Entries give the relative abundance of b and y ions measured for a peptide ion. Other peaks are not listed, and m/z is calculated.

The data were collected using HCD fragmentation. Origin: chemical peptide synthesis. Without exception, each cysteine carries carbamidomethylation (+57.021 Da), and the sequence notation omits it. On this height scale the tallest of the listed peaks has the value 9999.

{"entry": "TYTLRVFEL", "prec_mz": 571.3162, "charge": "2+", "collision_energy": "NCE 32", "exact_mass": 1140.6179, "mz": [132.102, 261.145, 265.118, 318.179, 366.166, 367.713, 408.213, 505.769, 635.351, 663.382, 734.420, 776.466, 877.514, 881.488, 1010.531, 1040.578], "intensity": [1144, 159, 1388, 72, 251, 63, 61, 71, 776, 746, 638, 1566, 9999, 1045, 1431, 601], "assignment": ["y1", "y2", "b2", "b5²⁺", "b3", "b6²⁺", "y3", "b8²⁺", "b5", "y5", "b6", "y6", "y7", "b7", "b8", "y8"]}

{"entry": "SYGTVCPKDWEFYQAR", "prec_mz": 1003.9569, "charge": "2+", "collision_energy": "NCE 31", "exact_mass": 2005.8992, "mz": [175.119, 246.156, 251.103, 308.124, 374.215, 409.172, 508.240, 537.278, 621.799, 668.271, 670.325, 684.346, 750.340, 799.875, 813.389, 850.398, 878.909, 960.441, 999.468, 1008.445, 1114.495, 1194.525, 1242.590, 1323.567, 1339.643, 1499.674, 1598.742, 1699.790, 1756.811], "intensity": [1087, 370, 1559, 932, 504, 1554, 672, 733, 720, 232, 1728, 1544, 3332, 845, 1090, 573, 2162, 440, 4209, 477, 2934, 113, 1135, 178, 9999, 4328, 1028, 137, 411], "assignment": ["y1", "y2", "b2", "b3", "y3", "b4", "b5", "y4", "y9²⁺", "b6", "y10²⁺", "y5", "y11²⁺", "y12²⁺", "y6", "y13²⁺", "y14²⁺", "y15²⁺", "y7", "b9", "y8", "b10", "y9", "b11", "y10", "y11", "y12", "y13", "y14"]}

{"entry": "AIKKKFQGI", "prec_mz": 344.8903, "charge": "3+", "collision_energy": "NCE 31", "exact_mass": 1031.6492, "mz": [132.102, 185.128, 189.123, 358.745, 424.771, 451.285, 481.313, 592.345, 720.440, 848.535], "intensity": [9999, 3142, 2883, 925, 2890, 3686, 945, 1976, 3427, 1131], "assignment": ["y1", "b2", "y2", "b6²⁺", "y7²⁺", "b8²⁺", "y8²⁺", "y5", "y6", "y7"]}

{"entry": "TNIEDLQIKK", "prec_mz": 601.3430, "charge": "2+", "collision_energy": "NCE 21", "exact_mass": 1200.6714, "mz": [147.113, 216.098, 275.208, 329.182, 493.798, 550.819, 744.461, 873.504, 927.478, 986.588], "intensity": [1273, 9101, 1736, 1681, 2054, 1761, 2004, 9999, 1721, 6972], "assignment": ["y1", "b2", "y2", "b3", "y8²⁺", "y9²⁺", "y6", "y7", "b8", "y8"]}

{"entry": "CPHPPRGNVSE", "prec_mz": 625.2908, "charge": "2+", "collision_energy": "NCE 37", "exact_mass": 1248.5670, "mz": [148.060, 235.092, 395.150, 428.220, 448.204, 496.749, 661.326, 758.379, 855.432, 992.491], "intensity": [220, 687, 1219, 1468, 1222, 1221, 692, 1968, 9999, 1562], "assignment": ["y1", "y2", "b3", "y8²⁺", "y4", "y9²⁺", "y6", "y7", "y8", "y9"]}

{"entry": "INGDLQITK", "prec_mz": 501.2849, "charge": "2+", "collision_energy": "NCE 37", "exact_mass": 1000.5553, "mz": [147.113, 228.134, 248.160, 285.156, 301.697, 361.245, 400.183, 489.303, 513.267, 602.387, 641.325, 717.414, 774.436, 888.479], "intensity": [4719, 3357, 8881, 1149, 203, 8368, 5034, 4084, 466, 7890, 1357, 1357, 9032, 9999], "assignment": ["y1", "b2", "y2", "b3", "y5²⁺", "y3", "b4", "y4", "b5", "y5", "b6", "y6", "y7", "y8"]}

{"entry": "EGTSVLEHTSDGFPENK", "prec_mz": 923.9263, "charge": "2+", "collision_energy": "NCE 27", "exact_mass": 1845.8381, "mz": [147.113, 261.156, 288.119, 375.151, 390.198, 474.219, 487.251, 566.257, 587.304, 634.320, 687.320, 691.341, 716.346, 736.854, 780.370, 793.852, 806.368, 830.894, 850.874, 853.405, 859.405, 893.400, 954.453, 994.448, 1041.485, 1131.506, 1156.512, 1213.533, 1260.549, 1360.602, 1373.633, 1457.654, 1472.702, 1586.697, 1700.740], "intensity": [482, 3352, 197, 273, 428, 663, 9999, 502, 382, 420, 941, 3125, 253, 472, 706, 222, 470, 619, 208, 1489, 1215, 1691, 854, 2120, 322, 3596, 2010, 724, 2768, 5727, 2881, 197, 245, 1000, 384], "assignment": ["y1", "y2", "b3", "b4", "y3", "b5", "y4", "y10²⁺", "b6", "y5", "y12²⁺", "y6", "b7", "y13²⁺", "y14²⁺", "b15²⁺", "y7", "y15²⁺", "b16²⁺", "b8", "y16²⁺", "y8", "b9", "y9", "b10", "y10", "b11", "b12", "y11", "b13", "y12", "b14", "y13", "b15", "b16"]}

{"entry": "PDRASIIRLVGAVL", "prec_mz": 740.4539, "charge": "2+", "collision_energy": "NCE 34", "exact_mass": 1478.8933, "mz": [132.102, 213.087, 231.170, 302.207, 359.229, 369.188, 440.225, 455.267, 458.297, 511.809, 527.257, 561.343, 571.381, 589.854, 625.372, 634.414, 640.341, 674.907, 691.928, 727.482, 753.425, 840.567, 909.526, 953.651, 1040.683, 1111.720], "intensity": [316, 319, 702, 46, 86, 1135, 185, 928, 34, 257, 117, 325, 36, 302, 927, 9999, 246, 1332, 617, 308, 346, 398, 59, 224, 679, 1371], "assignment": ["y1", "b2", "y2", "y3", "y4", "b3", "b4", "b8²⁺", "y5", "b9²⁺", "b5", "b10²⁺", "y6", "b11²⁺", "b12²⁺", "y12²⁺", "b6", "b13²⁺", "y13²⁺", "y7", "b7", "y8", "b8", "y9", "y10", "y11"]}

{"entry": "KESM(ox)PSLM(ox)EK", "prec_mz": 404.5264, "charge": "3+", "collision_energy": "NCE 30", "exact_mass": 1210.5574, "mz": [147.113, 246.610, 258.145, 276.155, 345.177, 360.683, 423.191, 468.712, 492.212, 536.275, 623.307, 720.360], "intensity": [4494, 421, 4402, 1999, 9999, 2432, 5053, 7288, 4450, 7635, 3628, 5195], "assignment": ["y1", "b4²⁺", "b2", "y2", "b3", "y6²⁺", "y3", "b8²⁺", "b4", "y4", "y5", "y6"]}

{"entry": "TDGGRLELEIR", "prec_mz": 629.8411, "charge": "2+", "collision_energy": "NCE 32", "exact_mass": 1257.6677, "mz": [175.119, 217.082, 288.203, 417.246, 421.722, 486.243, 487.226, 493.293, 521.804, 530.330, 579.317, 600.310, 659.372, 729.353, 772.456, 842.437, 971.479, 1084.563], "intensity": [3054, 245, 7450, 322, 118, 126, 470, 118, 9999, 891, 1052, 224, 517, 709, 869, 456, 3396, 506], "assignment": ["y1", "b2", "y2", "y3", "b8²⁺", "b9²⁺", "b5", "y8²⁺", "y9²⁺", "y4", "y10²⁺", "b6", "y5", "b7", "y6", "b8", "b9", "b10"]}

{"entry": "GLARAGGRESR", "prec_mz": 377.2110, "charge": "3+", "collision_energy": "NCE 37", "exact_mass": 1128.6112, "mz": [171.113, 175.119, 262.151, 331.172, 366.691, 391.194, 398.251, 583.331], "intensity": [3581, 9999, 8754, 859, 5219, 1813, 837, 844], "assignment": ["b2", "y1", "y2", "y6²⁺", "y7²⁺", "y3", "b4", "b7"]}

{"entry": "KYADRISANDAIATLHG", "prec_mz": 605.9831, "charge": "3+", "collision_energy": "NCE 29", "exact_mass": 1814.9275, "mz": [213.098, 292.166, 317.669, 326.182, 417.727, 427.230, 453.246, 498.267, 510.267, 567.781, 603.299, 611.351, 659.841, 669.860, 682.388, 695.360, 727.373, 745.884, 762.892, 797.415, 802.426, 834.447, 844.424, 905.484, 911.458, 1205.591], "intensity": [9999, 611, 361, 1368, 450, 1329, 462, 3850, 538, 3112, 4936, 2320, 2600, 749, 1169, 1758, 858, 1922, 6493, 542, 721, 337, 9140, 311, 404, 537], "assignment": ["y2", "b2", "b5²⁺", "y3", "b7²⁺", "y4", "b8²⁺", "y5", "b9²⁺", "b10²⁺", "b11²⁺", "y6", "b12²⁺", "y13²⁺", "y7", "b13²⁺", "y14²⁺", "b14²⁺", "y15²⁺", "y8", "b15²⁺", "b7", "y16²⁺", "b8", "y9", "b11"]}